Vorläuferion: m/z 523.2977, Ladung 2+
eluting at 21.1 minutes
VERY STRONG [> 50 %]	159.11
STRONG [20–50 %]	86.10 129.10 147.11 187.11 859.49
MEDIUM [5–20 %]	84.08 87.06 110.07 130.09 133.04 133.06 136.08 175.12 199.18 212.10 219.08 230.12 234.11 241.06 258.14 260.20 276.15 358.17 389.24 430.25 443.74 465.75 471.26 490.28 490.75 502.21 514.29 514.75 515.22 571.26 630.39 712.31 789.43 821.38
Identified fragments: Imm-K-NH3 84.08, Imm-L/I 86.10, y1-H2O 129.10, y1-NH3 130.09, y1 147.11, a2 159.11, b2 187.11, int. TQ-H2O 212.10, int. TQ 230.12, y2-H2O 258.14, y2 276.15, int. TQQ 358.17, y3 389.24, y7^2 430.25, int. TQQI 471.26, y5 630.39, y7 859.49
Leading candidate: SVTQQIIEK
Assignment confidence: 99%
Theoretical neutral mass: 1044.5815 Da
Precursor mass error: -0.6 ppm
Share of listed intensity explained: 64%
Backbone bonds with an ion: 5 of 8
Measured neutral mass: 1044.581 Da

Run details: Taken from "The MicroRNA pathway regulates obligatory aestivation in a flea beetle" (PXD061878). Material from Psylliodes chrysocephalus was analysed. Sample conditions: material: whole body, adult females (pool of 4). The protein sample was treated with trypsin for digestion. Instrument: Q Exactive, HCD.